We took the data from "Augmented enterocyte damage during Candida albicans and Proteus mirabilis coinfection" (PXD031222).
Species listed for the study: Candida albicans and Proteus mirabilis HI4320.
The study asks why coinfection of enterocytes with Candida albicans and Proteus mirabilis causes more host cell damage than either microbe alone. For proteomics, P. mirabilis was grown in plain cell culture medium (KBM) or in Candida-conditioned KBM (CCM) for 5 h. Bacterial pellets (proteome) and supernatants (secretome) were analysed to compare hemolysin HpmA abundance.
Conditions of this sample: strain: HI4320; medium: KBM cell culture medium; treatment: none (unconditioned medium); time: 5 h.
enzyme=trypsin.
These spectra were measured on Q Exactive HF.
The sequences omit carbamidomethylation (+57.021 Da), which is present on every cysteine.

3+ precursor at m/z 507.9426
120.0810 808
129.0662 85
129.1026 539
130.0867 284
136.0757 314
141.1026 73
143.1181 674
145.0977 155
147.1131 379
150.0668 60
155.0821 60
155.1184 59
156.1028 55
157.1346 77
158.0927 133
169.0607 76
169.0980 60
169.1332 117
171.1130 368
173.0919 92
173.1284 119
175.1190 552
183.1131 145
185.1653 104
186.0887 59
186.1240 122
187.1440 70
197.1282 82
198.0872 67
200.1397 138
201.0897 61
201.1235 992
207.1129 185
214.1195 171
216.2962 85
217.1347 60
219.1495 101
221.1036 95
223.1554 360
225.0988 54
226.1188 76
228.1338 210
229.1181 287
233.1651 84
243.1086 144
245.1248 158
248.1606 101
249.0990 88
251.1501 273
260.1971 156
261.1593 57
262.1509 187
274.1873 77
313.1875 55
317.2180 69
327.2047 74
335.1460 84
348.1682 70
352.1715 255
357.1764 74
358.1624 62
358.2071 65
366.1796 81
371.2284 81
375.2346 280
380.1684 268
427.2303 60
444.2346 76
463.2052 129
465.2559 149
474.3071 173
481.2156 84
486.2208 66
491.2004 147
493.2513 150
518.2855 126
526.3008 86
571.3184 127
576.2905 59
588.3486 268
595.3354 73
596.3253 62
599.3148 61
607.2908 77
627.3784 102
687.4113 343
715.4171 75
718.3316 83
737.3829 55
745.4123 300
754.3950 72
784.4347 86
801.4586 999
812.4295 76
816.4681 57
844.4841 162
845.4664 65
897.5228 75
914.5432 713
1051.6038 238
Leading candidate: VEGGQHLNVNVLSR
Assignment confidence: 99%
Other candidates: none in contention
PTMs: none | Molecular formula: C64H108N22O21 | Precursor mass error: +0.0 ppm | Explained intensity: 38% | Precursor neutral mass: 1520.806 Da
Fragment annotation:
175.1190,y1
262.1509,y2
375.2346,y3
474.3071,y4
588.3486,y5
687.4113,y6
801.4586,y7
914.5432,y8
1051.6038,y9
526.3008,y9 2+
229.1181,b2
158.0927,y1-NH3
245.1248,y2-NH3
358.2071,y3-NH3
571.3184,y5-NH3
784.4347,y7-NH3
897.5228,y8-NH3
201.1235,a2
243.1086,int GGQ
313.1875,int VNV
327.2047,int LNV
380.1684,int GGQH
427.2303,int NVNV
493.2513,int QHLN